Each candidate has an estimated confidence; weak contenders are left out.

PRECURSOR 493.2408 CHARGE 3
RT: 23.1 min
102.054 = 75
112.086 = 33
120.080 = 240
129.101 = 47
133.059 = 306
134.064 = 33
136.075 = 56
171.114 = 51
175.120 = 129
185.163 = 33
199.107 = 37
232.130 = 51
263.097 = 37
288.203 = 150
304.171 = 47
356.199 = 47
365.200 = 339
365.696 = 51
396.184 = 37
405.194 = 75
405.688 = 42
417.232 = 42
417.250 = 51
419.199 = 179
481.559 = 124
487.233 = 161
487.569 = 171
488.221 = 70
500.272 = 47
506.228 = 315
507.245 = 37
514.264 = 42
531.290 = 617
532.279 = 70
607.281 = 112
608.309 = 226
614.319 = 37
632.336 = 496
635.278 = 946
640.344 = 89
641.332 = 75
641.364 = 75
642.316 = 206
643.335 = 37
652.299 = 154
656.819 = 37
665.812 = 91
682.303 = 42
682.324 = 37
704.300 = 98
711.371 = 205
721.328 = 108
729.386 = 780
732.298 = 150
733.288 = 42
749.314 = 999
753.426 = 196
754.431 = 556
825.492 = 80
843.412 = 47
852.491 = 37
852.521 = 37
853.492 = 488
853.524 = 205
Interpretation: RFDSENPTNELR
How sure: 99%
Runners-up: none close
Mods: none
Theoretical neutral mass: 1476.6957 Da
Mass error: +3.3 ppm
Bonds covered: 10 of 11
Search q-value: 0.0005
Peak labels:
- y1, 175.120
- y2, 288.203
- y3, 417.250
- y4, 531.290
- y5, 632.336
- y6, 729.386
- y6++, 365.200
- b2, 304.171
- b3, 419.199
- b4, 506.228
- b5, 635.278
- b6, 749.314
- b11++, 652.299
- y4-NH3, 514.264
- y5-H2O, 614.319
- y6-H2O, 711.371
- y6-H2O++, 356.199
- b4-H2O, 488.221
- b6-NH3, 732.298
- a5, 607.281
- a6, 721.328
- prec-H2O+++, 487.233
- prec-NH3+++, 487.569
- int. PT-CO, 171.114
- int. PT, 199.107
- immonium E, 102.054
- immonium R-NH3, 112.086
- immonium F, 120.080

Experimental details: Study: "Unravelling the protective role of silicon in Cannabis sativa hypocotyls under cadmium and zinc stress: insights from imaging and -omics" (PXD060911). The sample was prepared from Cannabis sativa. Sample details: material: hypocotyl; treatment: cadmium + silicon. Enzyme used for proteolysis: trypsin. How were the spectra acquired? On TripleTOF 6600, using CID.